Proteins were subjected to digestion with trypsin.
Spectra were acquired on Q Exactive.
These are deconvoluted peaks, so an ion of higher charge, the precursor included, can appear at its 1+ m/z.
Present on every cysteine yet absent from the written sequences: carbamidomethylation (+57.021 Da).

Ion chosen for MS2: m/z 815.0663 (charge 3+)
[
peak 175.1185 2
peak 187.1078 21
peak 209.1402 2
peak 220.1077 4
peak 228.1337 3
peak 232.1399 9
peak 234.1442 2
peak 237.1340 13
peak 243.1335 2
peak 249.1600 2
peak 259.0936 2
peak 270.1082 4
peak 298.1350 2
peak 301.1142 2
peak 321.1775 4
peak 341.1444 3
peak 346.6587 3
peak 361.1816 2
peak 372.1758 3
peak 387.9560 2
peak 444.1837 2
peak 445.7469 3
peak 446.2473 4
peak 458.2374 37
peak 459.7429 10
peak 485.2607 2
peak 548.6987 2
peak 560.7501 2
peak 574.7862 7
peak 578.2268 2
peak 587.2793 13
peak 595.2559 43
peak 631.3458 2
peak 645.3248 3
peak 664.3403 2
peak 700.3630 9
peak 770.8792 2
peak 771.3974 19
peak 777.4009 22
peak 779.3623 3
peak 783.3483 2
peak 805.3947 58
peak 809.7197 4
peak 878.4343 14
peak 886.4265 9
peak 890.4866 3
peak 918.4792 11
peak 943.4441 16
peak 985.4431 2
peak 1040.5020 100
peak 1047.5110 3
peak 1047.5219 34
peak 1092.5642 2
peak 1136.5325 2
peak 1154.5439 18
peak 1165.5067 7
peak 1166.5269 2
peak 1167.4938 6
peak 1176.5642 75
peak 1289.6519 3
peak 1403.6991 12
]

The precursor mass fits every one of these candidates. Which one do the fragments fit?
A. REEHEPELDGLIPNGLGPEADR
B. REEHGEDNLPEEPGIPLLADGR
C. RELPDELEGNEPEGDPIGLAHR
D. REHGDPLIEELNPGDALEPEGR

It's D: REHGDPLIEELNPGDALEPEGR. Series b and y, matched ions: 4 for A, 2 for B, 2 for C and 22 for D.

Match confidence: almost certain
Peak identities: y10 (1040.5020) | b10 (1176.5642) | b7 (805.3947) | b5 (595.2559) | y4 (458.2374) | b9 (1047.5219) | a7 (777.4009) | y7 (771.3974) | y11 (1154.5439) | y9 (943.4441) | y5 (587.2793) | b12 (1403.6991) | b8 (918.4792) | b8++ (459.7429) | y6 (700.3630) | y8 (886.4265) | y2 (232.1399) | GDP internal (270.1082) | b11++ (645.3248) | a8 (890.4866) | LN internal (228.1337) | b11 (1289.6519) | IEE internal (372.1758) | PGDA internal (341.1444) | b6++ (346.6587) | IE internal (243.1335) | b5-NH3 (578.2268) | EE internal (259.0936) | y11-H2O (1136.5325) | y3 (361.1816) | b14-NH3++ (770.8792) | LIEE internal (485.2607) | y1 (175.1185) | b5++ (298.1350)